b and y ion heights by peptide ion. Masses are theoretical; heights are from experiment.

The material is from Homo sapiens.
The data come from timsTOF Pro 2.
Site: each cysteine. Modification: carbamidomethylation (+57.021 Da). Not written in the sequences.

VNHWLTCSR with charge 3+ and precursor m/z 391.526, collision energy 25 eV
262.15 47 <y2>
351.18 54 <b3>
422.18 47 <y3>
480.23 30 <y7²⁺>
523.23 100 <y4>
537.25 33 <y8²⁺>
636.31 54 <y5>
650.34 31 <b5>
822.39 30 <y6>

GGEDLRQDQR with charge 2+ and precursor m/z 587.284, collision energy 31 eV
303.18 100 <y2>
359.12 56 <b4>
418.20 51 <y3>
546.26 52 <y4>
628.30 59 <b6>
756.36 39 <b7>
871.39 63 <b8>
999.45 51 <b9>

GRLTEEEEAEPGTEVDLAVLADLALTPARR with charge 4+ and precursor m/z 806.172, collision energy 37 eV
449.29 35 <y8²⁺>
472.72 92 <b8²⁺>
506.80 60 <y9²⁺>
508.24 88 <b9²⁺>
542.32 55 <y10²⁺>
557.30 18 <b5>
598.86 55 <y11²⁺>
600.36 43 <y5>
648.39 45 <y12²⁺>
683.91 66 <y13²⁺>
686.35 40 <b6>
740.45 11 <y14²⁺>
797.97 40 <y15²⁺>
814.38 66 <b15²⁺>
815.39 40 <b7>
847.50 48 <y16²⁺>
897.56 33 <y8>
912.02 54 <y17²⁺>
944.43 54 <b8>
962.55 45 <y18²⁺>
991.06 37 <y19²⁺>
1015.47 72 <b9>
1039.58 100 <y20²⁺>
1144.51 50 <b10>
1196.71 44 <y11>

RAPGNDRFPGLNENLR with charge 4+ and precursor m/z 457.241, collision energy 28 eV
228.15 83 <b2>
288.20 31 <y2>
382.22 5 <b4>
384.20 100 <b7²⁺>
402.25 59 <y3>
457.73 62 <b8²⁺>
496.26 65 <b5>
506.26 48 <b9²⁺>
531.29 29 <y4>
534.77 88 <b10²⁺>
591.31 67 <b11²⁺>
611.29 72 <b6>
645.33 70 <y5>
648.33 28 <b12²⁺>
751.38 35 <y13²⁺>
758.42 67 <y6>
767.39 18 <b7>
815.44 24 <y7>
912.49 9 <y8>
1011.51 27 <b9>
1068.53 40 <b10>

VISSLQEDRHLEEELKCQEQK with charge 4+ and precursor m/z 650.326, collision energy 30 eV
410.70 38 <y6²⁺>
467.24 39 <y7²⁺>
531.77 68 <y8²⁺>
532.27 41 <y4>
596.29 58 <y9²⁺>
639.84 13 <b11²⁺>
660.81 76 <y10²⁺>
692.30 44 <y5>
717.35 24 <y11²⁺>
785.88 43 <y12²⁺>
820.40 46 <y6>
833.41 27 <b14²⁺>
921.44 38 <y14²⁺>
933.48 100 <y7>
985.97 37 <y15²⁺>
1049.99 53 <y16²⁺>
1062.52 22 <y8>
1098.04 10 <b18²⁺>
1106.54 37 <y17²⁺>
1191.57 32 <y9>
1320.61 14 <y10>